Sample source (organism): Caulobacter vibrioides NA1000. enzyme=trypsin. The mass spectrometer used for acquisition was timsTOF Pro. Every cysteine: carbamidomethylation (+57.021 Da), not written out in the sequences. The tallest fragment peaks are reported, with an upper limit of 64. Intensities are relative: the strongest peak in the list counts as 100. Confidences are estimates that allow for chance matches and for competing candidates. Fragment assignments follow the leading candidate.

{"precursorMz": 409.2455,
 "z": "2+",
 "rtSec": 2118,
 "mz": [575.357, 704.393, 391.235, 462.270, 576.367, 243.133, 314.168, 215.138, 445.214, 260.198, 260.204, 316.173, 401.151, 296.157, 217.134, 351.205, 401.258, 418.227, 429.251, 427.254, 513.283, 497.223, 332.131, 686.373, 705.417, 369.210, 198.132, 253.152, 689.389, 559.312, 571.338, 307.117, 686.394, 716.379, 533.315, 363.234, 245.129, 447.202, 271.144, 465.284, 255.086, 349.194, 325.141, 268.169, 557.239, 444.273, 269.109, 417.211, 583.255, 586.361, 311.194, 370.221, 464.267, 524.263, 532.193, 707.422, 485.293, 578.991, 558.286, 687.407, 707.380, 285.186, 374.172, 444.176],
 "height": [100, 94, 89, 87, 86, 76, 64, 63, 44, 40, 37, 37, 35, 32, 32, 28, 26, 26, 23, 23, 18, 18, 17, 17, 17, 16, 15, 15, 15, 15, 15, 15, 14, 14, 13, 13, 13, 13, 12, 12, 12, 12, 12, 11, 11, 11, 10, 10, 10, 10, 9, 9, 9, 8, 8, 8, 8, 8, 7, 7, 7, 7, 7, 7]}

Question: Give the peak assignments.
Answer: 260.198 is y2 +IK, 391.235 is y3 +M, 462.270 is y4 +A, 575.357 is y5 +I, 704.393 is y6 +E, 243.133 is b2 +LE, 427.254 is b4 +IA, 558.286 is b5 +M, 686.394 is y6-18, 215.138 is a2, 296.157 is int EIA-18, 314.168 is int EIA, 429.251 is int IAMI

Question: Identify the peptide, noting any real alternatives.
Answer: LEIAMIK
Assignment confidence: near certain

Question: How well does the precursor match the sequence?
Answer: m/z calculated: 409.2462. Resulting error: -1.8 ppm.